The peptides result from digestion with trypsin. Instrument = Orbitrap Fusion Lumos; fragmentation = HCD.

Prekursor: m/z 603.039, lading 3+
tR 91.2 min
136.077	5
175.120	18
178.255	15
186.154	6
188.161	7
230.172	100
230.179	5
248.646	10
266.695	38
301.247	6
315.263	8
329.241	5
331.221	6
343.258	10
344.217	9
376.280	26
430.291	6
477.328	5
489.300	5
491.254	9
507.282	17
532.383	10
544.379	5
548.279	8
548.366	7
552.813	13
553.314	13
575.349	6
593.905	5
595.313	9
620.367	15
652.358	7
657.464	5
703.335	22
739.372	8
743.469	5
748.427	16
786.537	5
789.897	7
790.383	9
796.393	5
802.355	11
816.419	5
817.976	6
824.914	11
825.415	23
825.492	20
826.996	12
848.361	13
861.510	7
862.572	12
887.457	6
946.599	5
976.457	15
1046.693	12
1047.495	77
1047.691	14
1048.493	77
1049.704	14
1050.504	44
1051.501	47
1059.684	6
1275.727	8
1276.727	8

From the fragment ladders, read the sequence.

Since the precursor at m/z 603.039 has charge 3+, its neutral mass is 1806.095 Da.

y series, read from the C-terminus, beginning at water plus a proton (19.018):
y1 175.120: +156.102 = R
y2 532.383: +357.263 = K(+229.16)
y(n) 946.599: +414.216 = residues not identified by this step
y(n) 1059.684: +113.085 = L/I
Step from the last y ion to MH+: 747.42 = residues not identified by this step

b ions: N-terminus first, starting mass one proton (1.007):
b1 344.217: +343.210 = N with the terminal +229.16
b2 507.282: +163.065 = Y
b3 620.367: +113.085 = L/I
b4 748.427: +128.060 = Q
b5 861.510: +113.083 = L/I
b(n) 1275.727: +414.217 = residues not identified by this step
Last b ion to MH+ minus water: 513.36 = tentatively K(+229.16) + R, order unknown

Together the steps give (tmt)-NYLQL<414.217>K(tmt)R, with each open stretch written as its mass. Read L as L or I.

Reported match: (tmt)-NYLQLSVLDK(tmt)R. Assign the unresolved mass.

Gap 414.217 -> SVLD (414.211)
The peptide's calculated mass is 1806.077 Da.

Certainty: 99%
Peak annotations:
* 230.172 = whole tag
* 266.695 = y2²⁺
* 175.120 = y1
* 507.282 = b2
* 748.427 = b4
* 620.367 = b3
* 532.383 = y2
* 344.217 = b1
* 1276.727 = b9 13C
* 1275.727 = b9
* 861.510 = b5
* 430.291 = y5²⁺
* 1059.684 = y7
* 743.469 = y4-NH3
* 136.077 = immonium Y
* 946.599 = y6